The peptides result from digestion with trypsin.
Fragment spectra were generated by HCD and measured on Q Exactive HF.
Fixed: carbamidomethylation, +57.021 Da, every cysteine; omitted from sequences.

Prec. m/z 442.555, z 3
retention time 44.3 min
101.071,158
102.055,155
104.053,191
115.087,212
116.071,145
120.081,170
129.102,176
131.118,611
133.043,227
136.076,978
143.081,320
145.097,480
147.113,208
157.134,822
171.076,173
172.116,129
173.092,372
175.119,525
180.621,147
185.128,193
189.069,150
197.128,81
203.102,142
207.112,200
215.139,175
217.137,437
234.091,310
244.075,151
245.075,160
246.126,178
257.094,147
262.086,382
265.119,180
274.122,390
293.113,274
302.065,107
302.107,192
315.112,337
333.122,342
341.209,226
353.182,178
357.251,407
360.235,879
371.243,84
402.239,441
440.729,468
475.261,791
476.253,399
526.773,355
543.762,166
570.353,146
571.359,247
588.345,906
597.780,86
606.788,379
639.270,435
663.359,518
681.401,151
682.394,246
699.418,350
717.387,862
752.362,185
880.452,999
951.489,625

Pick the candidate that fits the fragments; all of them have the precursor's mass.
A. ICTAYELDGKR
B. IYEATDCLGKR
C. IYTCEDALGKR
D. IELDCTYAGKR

Selected: A, ICTAYELDGKR.

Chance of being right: 0.99
Fragment annotation: 175.119 [y1] | 360.235 [y3] | 180.621 [y3++] | 475.261 [y4] | 588.345 [y5] | 717.387 [y6] | 880.452 [y7] | 440.729 [y7++] | 951.489 [y8] | 526.773 [y9++] | 606.788 [y10++] | 274.122 [b2] | 597.780 [y10-H2O++] | 246.126 [a2] | 145.097 [int TA-CO] | 173.092 [int TA] | 234.091 [int CT-CO] | 244.075 [int CT-H2O] | 262.086 [int CT] | 265.119 [int YE-CO] | 293.113 [int YE] | 315.112 [int CTA-H2O] | 333.122 [int CTA] | 102.055 [immonium E] | 133.043 [immonium C(cam)] | 136.076 [immonium Y]